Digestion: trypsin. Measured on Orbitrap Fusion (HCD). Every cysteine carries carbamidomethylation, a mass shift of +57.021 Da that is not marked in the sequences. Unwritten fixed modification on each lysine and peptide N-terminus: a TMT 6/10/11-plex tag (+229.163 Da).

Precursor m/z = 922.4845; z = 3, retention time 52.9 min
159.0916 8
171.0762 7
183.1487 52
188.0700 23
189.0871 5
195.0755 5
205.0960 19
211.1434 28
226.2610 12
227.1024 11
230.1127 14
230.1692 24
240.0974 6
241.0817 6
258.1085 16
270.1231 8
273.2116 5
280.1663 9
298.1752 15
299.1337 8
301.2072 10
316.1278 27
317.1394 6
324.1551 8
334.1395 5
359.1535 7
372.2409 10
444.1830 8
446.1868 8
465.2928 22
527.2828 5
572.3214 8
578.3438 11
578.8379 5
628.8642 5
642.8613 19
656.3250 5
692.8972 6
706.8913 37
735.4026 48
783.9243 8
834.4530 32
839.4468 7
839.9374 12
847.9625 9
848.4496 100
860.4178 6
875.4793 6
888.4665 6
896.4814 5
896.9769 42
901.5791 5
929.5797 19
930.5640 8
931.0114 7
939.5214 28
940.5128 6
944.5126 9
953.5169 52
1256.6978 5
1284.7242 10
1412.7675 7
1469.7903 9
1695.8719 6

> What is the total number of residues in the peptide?
21 amino acid residues.

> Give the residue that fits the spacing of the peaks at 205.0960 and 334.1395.
Delta = 129.0435; match: glutamate (E) (residue mass 129.0426).

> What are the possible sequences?
1. AAAEKPEEQGPEPLPISTQEW, probability 99%

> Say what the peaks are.
159.0916 imm. W
171.0762 internal-ST-H2O
183.1487 internal-PL-CO
189.0871 internal-ST
205.0960 y1
211.1434 internal-PL
227.1024 internal-PE
230.1127 internal-TQ
230.1692 intact tag
240.0974 internal-EQ-H2O
258.1085 internal-EQ
273.2116 a1
280.1663 internal-PIS-H2O
298.1752 internal-PIS
301.2072 b1
316.1278 y2-H2O
324.1551 internal-PEP
334.1395 y2
359.1535 internal-TQE
372.2409 b2
444.1830 y3-H2O
446.1868 internal-STQE
465.2928 b5²⁺
527.2828 internal-PISTQ
572.3214 b4
578.3438 b7²⁺
642.8613 b8²⁺
656.3250 internal-PISTQE
706.8913 b9²⁺
735.4026 b10²⁺
783.9243 b11²⁺
839.4468 b12-H2O²⁺
839.9374 b12-NH3²⁺
848.4496 b12²⁺
860.4178 y7
888.4665 b13-NH3²⁺
896.9769 b13²⁺
901.5791 a5
929.5797 b5
944.5126 b14-H2O²⁺
953.5169 b14²⁺
1284.7242 b8
1412.7675 b9
1469.7903 b10
1695.8719 b12

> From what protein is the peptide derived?
SIN3-HDAC complex-associated factor (SINHCAF, Q9NP50), residues 201 to 221.

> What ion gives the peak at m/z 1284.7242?
The peak at m/z 1284.7242 belongs to b8, i.e. the first 8 residues (AAAEKPEE), charge 1+.